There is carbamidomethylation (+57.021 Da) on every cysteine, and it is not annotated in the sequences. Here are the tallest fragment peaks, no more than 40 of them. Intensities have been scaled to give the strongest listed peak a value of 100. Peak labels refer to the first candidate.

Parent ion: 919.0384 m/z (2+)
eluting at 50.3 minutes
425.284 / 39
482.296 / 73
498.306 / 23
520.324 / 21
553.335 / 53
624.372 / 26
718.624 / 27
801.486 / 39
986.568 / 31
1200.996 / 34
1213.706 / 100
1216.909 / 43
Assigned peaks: {"520.32": "y4", "801.49": "y7", "986.57": "y9", "1213.71": "y12", "425.28": "b4", "482.30": "b5", "553.34": "b6", "624.37": "b7"}
Best match: [Formyl]-VAILGAAGGIGQPLALLM[Oxidation]K [40%]

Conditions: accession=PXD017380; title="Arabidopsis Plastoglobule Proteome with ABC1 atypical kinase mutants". Sample organism: Arabidopsis thaliana. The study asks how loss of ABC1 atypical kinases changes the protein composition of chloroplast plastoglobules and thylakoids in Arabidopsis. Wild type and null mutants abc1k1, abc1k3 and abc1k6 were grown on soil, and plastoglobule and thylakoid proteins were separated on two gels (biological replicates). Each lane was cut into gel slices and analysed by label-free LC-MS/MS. Experimental condition: strain: Col-0; time: 2.5 weeks growth; medium: soil, 16 hour photoperiod. The protease used was trypsin. Instrument: Q Exactive.